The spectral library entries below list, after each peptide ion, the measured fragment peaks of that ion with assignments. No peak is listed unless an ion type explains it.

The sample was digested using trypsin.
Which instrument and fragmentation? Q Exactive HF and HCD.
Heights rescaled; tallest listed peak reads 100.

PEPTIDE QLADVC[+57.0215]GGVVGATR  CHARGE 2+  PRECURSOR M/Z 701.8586
101.071/11 (a(1)); 129.066/11 (internal GA); 133.043/8 (imm C(cam));
175.119/21 (y(1)); 187.072/7 (internal AD); 214.154/65 (a(2));
224.139/26 (b(2)-18); 225.123/11 (b(2)-17); 242.150/30 (b(2));
276.166/9 (y(2)); 296.160/16 (b(3)-17); 313.185/16 (b(3));
374.148/9 (internal VC[+57.0215]GG); 404.223/27 (y(4)); 410.202/28 (b(4)-18);
411.187/35 (b(4)-17); 503.293/24 (y(5)); 510.254/11 (b(5)-17);
602.362/9 (y(6)); 659.380/11 (y(7)); 692.853/67 (precursor-18(2+));
716.407/54 (y(8)); 876.435/100 (y(9)); 975.500/34 (y(10));
1090.536/38 (y(11)); 1161.568/72 (y(12))
Conf.: very high